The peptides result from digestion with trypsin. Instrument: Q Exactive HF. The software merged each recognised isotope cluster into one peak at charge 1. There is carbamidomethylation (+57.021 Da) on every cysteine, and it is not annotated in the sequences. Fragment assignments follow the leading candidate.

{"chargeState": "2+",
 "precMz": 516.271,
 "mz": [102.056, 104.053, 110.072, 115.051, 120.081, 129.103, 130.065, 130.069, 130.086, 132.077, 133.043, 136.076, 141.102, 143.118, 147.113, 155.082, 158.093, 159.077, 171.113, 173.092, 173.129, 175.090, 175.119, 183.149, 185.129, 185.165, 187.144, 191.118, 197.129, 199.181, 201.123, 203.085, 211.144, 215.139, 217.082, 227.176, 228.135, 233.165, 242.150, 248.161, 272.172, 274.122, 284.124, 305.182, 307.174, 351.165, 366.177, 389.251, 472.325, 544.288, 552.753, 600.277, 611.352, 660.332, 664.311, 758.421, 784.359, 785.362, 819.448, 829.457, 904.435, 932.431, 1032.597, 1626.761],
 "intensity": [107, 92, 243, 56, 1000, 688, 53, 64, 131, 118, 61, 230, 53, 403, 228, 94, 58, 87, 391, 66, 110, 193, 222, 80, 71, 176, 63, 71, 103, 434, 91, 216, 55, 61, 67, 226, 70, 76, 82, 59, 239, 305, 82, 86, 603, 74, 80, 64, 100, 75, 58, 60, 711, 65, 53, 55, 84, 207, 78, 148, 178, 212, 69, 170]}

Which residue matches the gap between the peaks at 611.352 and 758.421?
The distance between the peaks is 147.069, which fits the residue mass of phenylalanine (F), 147.068.

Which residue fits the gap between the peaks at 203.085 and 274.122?
Gap 71.037: alanine (A), residue mass 71.037.

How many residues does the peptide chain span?
The peptide is 9 residues long.

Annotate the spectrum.
175.12 [y1] | 272.17 [y2] | 611.35 [y5] | 758.42 [y6] | 829.46 [y7] | 203.09 [b2] | 274.12 [b3] | 158.09 [y1-NH3] | 175.09 [a2] | 102.06 [immonium E] | 104.05 [immonium M] | 120.08 [immonium F]

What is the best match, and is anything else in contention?
MAAFPLEPR
Estimated probability: 99%

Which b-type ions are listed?
b2 and b3.

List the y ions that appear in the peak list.
y1, y2, y5, y6 and y7.